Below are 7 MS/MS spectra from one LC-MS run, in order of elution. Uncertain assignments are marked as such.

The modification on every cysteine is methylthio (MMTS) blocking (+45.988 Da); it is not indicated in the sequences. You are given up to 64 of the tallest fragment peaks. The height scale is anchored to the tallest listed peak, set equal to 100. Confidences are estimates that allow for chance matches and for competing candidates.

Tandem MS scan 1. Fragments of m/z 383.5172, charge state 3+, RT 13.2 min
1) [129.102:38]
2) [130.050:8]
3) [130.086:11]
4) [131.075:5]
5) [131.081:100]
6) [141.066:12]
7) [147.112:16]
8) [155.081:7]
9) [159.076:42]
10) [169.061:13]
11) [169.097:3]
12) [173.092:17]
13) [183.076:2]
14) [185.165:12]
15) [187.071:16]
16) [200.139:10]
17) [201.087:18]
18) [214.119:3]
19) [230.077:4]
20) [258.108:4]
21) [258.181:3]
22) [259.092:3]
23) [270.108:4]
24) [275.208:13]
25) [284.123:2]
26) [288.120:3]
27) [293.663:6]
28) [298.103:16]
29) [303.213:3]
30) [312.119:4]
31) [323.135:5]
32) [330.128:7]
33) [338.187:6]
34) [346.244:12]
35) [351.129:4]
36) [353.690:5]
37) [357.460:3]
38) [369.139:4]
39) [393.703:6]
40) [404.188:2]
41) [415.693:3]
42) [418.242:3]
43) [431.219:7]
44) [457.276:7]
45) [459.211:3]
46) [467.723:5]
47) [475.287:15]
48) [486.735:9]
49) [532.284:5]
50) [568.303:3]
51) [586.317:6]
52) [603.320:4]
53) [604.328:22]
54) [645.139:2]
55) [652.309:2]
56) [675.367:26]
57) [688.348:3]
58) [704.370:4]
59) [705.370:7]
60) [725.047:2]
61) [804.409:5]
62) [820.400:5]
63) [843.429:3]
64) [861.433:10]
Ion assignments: y1 147.112, y2 275.208, y3 346.244, y4 475.287, y5 604.328, y6 675.367, y6++ 338.187, y7 804.409, y8 861.433, y8++ 431.219, b2 159.076, b3 288.120, y1-H2O 129.102, y1-NH3 130.086, y2-NH3 258.181, y4-H2O 457.276, y5-H2O 586.317, y5-H2O++ 293.663, y7-H2O++ 393.703, y9-H2O++ 486.735, b2-H2O 141.066, b3-H2O 270.108, a2 131.081, int. EG-H2O 169.061, int. AE-CO 173.092, int. AE-H2O 183.076, int. EG 187.071, int. AK 200.139, int. AE 201.087, int. AEG 258.108, int. EE 259.092, int. EAE-H2O 312.119, int. EAE 330.128
Likeliest peptide: SAEGEAEEAKK, 99%
Molecular formula: C46H77N13O21
Precursor error: -5.2 ppm

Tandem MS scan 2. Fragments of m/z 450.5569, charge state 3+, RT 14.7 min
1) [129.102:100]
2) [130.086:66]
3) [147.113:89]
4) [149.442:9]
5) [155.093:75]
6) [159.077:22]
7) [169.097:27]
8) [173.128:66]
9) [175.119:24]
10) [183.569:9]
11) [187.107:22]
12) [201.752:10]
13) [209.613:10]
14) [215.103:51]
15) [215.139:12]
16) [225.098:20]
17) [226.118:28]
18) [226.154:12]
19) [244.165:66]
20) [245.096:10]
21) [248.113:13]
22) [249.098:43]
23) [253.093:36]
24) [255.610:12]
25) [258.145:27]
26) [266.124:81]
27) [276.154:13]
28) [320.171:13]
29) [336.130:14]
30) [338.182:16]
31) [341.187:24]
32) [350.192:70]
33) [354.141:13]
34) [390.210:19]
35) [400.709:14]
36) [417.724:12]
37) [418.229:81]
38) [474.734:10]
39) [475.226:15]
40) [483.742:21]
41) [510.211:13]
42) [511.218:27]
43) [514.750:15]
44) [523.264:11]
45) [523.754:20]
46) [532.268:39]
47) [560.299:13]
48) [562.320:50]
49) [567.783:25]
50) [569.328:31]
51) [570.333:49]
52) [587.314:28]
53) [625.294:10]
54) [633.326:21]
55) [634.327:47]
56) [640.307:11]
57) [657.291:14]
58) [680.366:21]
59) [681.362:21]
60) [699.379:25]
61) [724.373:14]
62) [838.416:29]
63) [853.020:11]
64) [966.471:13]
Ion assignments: y1 147.113, y2 244.165, y5 587.314, y6 724.373, y7 838.416, y8 966.471, y8++ 483.742, y9++ 532.268, y10++ 567.783, b2 215.103, b6 625.294, y1-H2O 129.102, y1-NH3 130.086, y2-H2O 226.154, y8-H2O++ 474.734, y8-NH3++ 475.226, y9-H2O++ 523.264, y9-NH3++ 523.754, a2 187.107, a3 258.145
Likeliest peptide: VDAPQNHSQQPK as its M+1 isotope, 99%
Molecular formula: C56H89N19O20

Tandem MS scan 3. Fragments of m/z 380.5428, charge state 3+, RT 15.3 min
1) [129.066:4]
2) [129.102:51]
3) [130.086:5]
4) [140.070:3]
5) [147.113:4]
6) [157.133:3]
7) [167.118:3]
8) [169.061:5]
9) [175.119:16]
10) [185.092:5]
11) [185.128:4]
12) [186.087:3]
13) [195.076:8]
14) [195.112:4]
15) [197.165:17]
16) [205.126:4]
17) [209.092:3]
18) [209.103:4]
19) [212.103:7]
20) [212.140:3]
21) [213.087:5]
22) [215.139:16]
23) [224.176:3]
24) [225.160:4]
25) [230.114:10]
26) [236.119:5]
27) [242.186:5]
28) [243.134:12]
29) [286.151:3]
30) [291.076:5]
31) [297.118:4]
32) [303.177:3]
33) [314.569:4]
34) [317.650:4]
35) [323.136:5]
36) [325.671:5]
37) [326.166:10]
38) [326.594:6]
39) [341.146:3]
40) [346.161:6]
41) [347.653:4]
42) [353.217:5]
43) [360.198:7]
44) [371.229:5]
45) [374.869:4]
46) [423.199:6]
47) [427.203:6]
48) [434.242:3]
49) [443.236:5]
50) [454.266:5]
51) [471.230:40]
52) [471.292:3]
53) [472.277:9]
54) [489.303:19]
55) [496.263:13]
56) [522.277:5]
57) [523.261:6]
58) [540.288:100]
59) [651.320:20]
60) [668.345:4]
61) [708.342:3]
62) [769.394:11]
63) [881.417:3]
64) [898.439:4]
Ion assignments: y1 175.119, y2 303.177, y3 360.198, y4 443.236, y5 540.288, y6 668.345, y7 769.394, y8 898.439, b2 242.186, b3 371.229, b4 472.277, y2-NH3 286.151, y5-H2O 522.277, y5-NH3 523.261, y6-NH3 651.320, y6-H2O++ 325.671, y6-NH3++ 326.166, y8-NH3 881.417, b2-H2O 224.176, b2-NH3 225.160, b3-H2O 353.217, b4-H2O 454.266, precursor-NH3+++ 374.869, int. GQ 186.087, int. TQ-H2O 212.103, int. IE-CO 215.139, int. TQ 230.114, int. IE 243.134
Likeliest peptide: KIETQPT[-18.0106]GQR, 90%
Molecular formula: C48H82N16O16
Precursor error: -2.5 ppm

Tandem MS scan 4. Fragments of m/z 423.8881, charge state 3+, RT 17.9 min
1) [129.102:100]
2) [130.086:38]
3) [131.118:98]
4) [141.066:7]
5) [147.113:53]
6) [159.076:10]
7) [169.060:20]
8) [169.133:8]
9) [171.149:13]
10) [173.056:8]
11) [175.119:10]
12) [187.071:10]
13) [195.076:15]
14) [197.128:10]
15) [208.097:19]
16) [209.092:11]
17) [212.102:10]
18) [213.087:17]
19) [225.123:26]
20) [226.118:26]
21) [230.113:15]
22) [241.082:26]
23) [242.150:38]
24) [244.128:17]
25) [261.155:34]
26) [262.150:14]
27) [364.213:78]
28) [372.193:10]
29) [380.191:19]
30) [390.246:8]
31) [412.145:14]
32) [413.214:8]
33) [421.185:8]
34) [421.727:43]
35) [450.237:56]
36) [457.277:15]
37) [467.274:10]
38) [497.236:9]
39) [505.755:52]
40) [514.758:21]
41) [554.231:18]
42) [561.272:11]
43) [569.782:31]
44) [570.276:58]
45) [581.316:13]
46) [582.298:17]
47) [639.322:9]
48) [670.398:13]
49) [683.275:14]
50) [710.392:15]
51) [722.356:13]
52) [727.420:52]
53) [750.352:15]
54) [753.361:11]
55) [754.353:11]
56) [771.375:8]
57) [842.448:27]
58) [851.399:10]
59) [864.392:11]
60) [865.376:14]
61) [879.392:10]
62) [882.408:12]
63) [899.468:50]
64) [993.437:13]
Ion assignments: y1 147.113, y2 261.155, y4 457.277, y6 670.398, y7 727.420, y7++ 364.213, y8 842.448, y8++ 421.727, y9 899.468, y9++ 450.237, y10++ 514.758, b2 242.150, y1-H2O 129.102, y1-NH3 130.086, y2-NH3 244.128, y7-NH3 710.392, y8-NH3++ 413.214, y10-H2O++ 505.755, y11-H2O++ 569.782, y11-NH3++ 570.276, b2-NH3 225.123, int. EG-CO 159.076, int. EG-H2O 169.060, int. PV-CO 169.133, int. GN[+0.9840] 173.056, int. EG 187.071, int. PV 197.128, int. RPVN 467.274
Likeliest peptide: LQEGN[+0.9840]GGRPVNK, 99%
Molecular formula: C52H88N18O19
Precursor error: -3.8 ppm

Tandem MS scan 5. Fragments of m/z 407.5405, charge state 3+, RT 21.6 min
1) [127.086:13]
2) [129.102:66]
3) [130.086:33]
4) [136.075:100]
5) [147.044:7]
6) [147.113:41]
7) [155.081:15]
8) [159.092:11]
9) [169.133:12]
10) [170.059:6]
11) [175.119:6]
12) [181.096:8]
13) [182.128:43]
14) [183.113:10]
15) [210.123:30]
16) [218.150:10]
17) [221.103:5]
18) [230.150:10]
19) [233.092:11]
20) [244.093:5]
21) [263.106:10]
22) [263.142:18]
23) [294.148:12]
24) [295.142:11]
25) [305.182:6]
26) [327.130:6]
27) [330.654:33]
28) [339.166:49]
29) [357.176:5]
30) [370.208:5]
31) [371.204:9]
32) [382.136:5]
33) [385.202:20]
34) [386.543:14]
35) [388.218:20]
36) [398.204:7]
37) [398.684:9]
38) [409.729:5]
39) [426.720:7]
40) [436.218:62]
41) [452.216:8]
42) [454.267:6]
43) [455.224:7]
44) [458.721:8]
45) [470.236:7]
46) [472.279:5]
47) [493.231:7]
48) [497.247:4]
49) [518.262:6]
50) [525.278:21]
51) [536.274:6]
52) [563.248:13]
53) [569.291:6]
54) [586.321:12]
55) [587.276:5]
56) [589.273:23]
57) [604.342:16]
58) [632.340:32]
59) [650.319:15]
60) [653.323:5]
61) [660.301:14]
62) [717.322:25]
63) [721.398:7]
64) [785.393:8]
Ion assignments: y1 147.113, y2 218.150, y3 305.182, y4 452.216, y5 589.273, y5++ 295.142, y7 785.393, y9++ 497.247, b3 339.166, b4 436.218, b6 632.340, b7++ 385.202, b8++ 458.721, y1-H2O 129.102, y1-NH3 130.086, y4-CH4SO 388.218, y5-CH4SO 525.278, y5-CH4SO++ 263.142, y7-CH4SO 721.398, b2-H2O 210.123, b9-H2O++ 493.231, a6 604.342
Likeliest peptide: QVE[-18.0106]PPVHM[+15.9949]SAK, 80% or anything else, 20%

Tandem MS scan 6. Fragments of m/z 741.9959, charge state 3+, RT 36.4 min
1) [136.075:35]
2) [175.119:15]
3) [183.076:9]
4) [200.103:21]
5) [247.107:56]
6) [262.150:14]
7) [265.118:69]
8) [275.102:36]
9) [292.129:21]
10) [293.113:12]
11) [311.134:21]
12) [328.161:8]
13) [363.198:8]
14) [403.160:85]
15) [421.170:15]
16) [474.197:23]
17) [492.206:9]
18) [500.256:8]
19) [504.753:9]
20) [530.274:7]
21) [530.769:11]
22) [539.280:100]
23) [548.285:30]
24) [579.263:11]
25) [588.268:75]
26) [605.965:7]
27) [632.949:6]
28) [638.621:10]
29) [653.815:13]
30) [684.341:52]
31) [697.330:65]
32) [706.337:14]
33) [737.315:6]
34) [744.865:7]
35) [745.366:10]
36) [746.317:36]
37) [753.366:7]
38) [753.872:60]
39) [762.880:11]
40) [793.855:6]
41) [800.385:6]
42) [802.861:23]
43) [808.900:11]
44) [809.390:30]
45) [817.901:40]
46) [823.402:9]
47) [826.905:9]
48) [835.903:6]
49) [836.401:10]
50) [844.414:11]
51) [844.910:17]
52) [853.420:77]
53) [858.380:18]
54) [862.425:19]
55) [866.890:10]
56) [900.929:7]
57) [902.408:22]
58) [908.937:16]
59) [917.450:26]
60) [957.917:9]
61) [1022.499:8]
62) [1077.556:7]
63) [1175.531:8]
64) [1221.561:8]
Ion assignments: y1 175.119, y2 262.150, y3 363.198, y4 500.256, y6 684.341, y10 1175.531, y10++ 588.268, y13++ 746.317, y14++ 802.861, y15++ 866.890, y16++ 902.408, b2 293.113, b3 421.170, b4 492.206, y7-H3PO4 753.366, y10-H3PO4 1077.556, y10-H3PO4++ 539.280, y10-H2O++ 579.263, y12-H3PO4++ 653.815, y13-H3PO4++ 697.330, y13-H2O++ 737.315, y14-H3PO4++ 753.872, y14-H2O++ 793.855, y15-H3PO4++ 817.901, y15-NH3++ 858.380, y16-H3PO4++ 853.420, y17-H3PO4++ 917.450, y17-NH3++ 957.917, b2-H2O 275.102, b3-H2O 403.160, b4-H2O 474.197, a2 265.118, int. QA 200.103, int. YQ 292.129, int. QAQ 328.161, Y immonium 136.075
Likeliest peptide: EYQAQLSNDPARS[+79.9663]PSHTSR, 98%
Molecular formula: C88H139N30O36P
Precursor error: -2.1 ppm

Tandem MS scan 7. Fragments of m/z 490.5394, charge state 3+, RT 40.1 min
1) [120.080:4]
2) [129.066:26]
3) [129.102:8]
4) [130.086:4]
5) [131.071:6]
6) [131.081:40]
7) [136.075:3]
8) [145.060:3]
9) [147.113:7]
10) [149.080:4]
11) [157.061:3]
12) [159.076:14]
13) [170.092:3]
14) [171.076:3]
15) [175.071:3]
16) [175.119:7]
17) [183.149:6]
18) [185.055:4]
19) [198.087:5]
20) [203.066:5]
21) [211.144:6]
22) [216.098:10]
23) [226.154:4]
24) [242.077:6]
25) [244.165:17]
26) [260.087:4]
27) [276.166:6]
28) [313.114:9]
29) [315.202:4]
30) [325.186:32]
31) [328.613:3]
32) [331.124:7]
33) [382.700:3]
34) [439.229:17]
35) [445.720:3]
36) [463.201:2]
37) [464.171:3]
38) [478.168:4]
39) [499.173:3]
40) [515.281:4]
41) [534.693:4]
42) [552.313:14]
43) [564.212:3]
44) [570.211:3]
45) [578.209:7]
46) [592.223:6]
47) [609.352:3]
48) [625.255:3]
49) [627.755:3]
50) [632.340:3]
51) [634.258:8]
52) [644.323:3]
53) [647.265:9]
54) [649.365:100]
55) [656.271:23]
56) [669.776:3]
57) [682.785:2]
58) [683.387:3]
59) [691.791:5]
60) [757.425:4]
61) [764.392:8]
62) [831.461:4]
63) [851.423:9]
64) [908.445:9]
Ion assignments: y1 147.113, y2 244.165, y3 315.202, y5 515.281, y6 644.323, y12++ 627.755, y13++ 656.271, y14++ 691.791, b2 159.076, b3 216.098, y1-H2O 129.102, y1-NH3 130.086, y2-H2O 226.154, y13-H2O++ 647.265, y14-H2O++ 682.785, b3-H2O 198.087, a2 131.081
Likeliest peptide: SAGAEETAAEAEAPK, carrying a calcium ion in place of two protons (+37.947 Da) at an undetermined site, 90%

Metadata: organism=Marchantia polymorpha. The protein sample was treated with trypsin for digestion. Fragment spectra were generated by HCD and measured on Orbitrap Exploris 480.